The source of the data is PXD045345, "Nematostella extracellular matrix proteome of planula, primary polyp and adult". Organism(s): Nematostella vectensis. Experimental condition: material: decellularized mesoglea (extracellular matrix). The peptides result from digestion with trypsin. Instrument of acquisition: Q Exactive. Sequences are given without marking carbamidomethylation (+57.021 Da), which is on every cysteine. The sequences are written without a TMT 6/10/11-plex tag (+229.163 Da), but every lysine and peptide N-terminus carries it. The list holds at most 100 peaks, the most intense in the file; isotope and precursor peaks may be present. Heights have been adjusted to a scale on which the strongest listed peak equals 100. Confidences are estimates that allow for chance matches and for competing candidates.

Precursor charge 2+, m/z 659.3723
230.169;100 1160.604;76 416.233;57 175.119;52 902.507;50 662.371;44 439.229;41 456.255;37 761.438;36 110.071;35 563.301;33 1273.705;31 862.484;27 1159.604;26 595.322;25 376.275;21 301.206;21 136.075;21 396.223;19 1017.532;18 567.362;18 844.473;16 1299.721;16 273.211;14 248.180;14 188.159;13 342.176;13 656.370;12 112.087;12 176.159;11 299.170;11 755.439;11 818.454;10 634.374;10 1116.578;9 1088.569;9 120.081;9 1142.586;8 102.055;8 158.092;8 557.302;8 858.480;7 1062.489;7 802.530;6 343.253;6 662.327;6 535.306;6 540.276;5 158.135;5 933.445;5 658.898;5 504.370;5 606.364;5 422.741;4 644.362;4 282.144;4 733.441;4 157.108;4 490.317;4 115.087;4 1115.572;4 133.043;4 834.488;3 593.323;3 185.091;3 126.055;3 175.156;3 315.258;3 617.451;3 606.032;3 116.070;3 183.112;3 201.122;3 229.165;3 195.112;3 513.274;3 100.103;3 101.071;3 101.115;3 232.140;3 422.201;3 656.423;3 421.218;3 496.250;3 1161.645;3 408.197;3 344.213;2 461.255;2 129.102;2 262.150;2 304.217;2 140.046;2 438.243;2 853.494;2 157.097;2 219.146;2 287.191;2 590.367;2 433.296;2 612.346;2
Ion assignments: 175.119 = y1 +R, 262.150 = y2 +S, 456.255 = y4 +PP, 557.302 = y5 +T, 656.370 = y6 +V, 755.439 = y7 +V, 902.507 = y8 +F, 1017.532 = y9 +D, 301.206 = b1 +A, 416.233 = b2 +D, 563.301 = b3 +F, 662.371 = b4 +V, 761.438 = b5 +V, 862.484 = b6 +T, 157.108 = y1-H2O, 158.092 = y1-NH3, 342.176 = y3-NH3, 438.243 = y4-H2O, 439.229 = y4-NH3, 540.276 = y5-NH3, 644.362 = b4-H2O, 844.473 = b6-H2O, 273.211 = a1, 535.306 = a3, 634.374 = a4, 733.441 = a5, 834.488 = a6, 157.097 = internal-PS-CO, 183.112 = internal-VT-H2O, 185.091 = internal-PS, 195.112 = internal-PP, 201.122 = internal-VT, 282.144 = internal-PPS, 112.087 = immonium R-NH3, 120.081 = immonium F, 230.169 = cleaved tag
Matches:
1. ADFVVTPPSR, 99%
Mods: only the fixed ones
Calculated monoisotopic mass: 1316.7291 Da
Error: +0.7 ppm
Matched intensity: 56%
Bonds covered: 8 of 9
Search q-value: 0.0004
Precursor neutral mass: 1316.730 Da
Stretches of unproven order: none